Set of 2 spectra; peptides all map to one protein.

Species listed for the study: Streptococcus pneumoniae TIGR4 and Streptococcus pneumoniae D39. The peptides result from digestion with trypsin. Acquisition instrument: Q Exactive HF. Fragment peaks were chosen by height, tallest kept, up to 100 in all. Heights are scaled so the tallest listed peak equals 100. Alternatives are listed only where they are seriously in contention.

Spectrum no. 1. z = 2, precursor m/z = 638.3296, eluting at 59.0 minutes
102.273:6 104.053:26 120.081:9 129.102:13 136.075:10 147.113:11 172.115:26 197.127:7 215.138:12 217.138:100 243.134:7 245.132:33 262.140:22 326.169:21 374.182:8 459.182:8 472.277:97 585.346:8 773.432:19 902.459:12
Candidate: MLEESTLPIDK
Chance of being right: 0.99
Next best: n/a
Assigned peaks:
217.138: a2
472.277: y4
245.132: b2
104.053: imm(M)
262.140: y2
326.169: int PID
129.102: y1-H2O
215.138: int TL
147.113: y1
243.134: int LE
197.127: int TL-H2O

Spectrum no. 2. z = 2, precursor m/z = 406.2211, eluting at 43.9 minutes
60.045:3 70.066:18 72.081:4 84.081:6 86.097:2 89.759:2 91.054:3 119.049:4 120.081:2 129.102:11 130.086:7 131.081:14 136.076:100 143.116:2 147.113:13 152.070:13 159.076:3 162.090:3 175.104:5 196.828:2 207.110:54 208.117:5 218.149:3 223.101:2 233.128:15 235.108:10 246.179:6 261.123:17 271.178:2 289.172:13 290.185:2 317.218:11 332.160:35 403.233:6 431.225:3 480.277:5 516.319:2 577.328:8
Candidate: YAPYAVK
Chance of being right: 0.99
Next best: n/a
Assigned peaks:
136.076: imm(Y)
207.110: a2
332.160: b3
70.066: imm(P)
261.123: int PY
233.128: int PY-CO
147.113: y1
289.172: y5^2
129.102: y1-H2O
317.218: y3
235.108: b2
577.328: y5
130.086: y1-NH3
246.179: y2
84.081: imm(K-NH3)
480.277: y4
72.081: imm(V)

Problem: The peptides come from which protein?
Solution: Aspartate-semialdehyde dehydrogenase (asd, A0A0H2ZNR4, Streptococcus pneumoniae).

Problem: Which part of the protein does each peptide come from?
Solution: MLEESTLPIDK (21-31), YAPYAVK (80-86).

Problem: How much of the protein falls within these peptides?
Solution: In residues: 18 of 358, or 5%.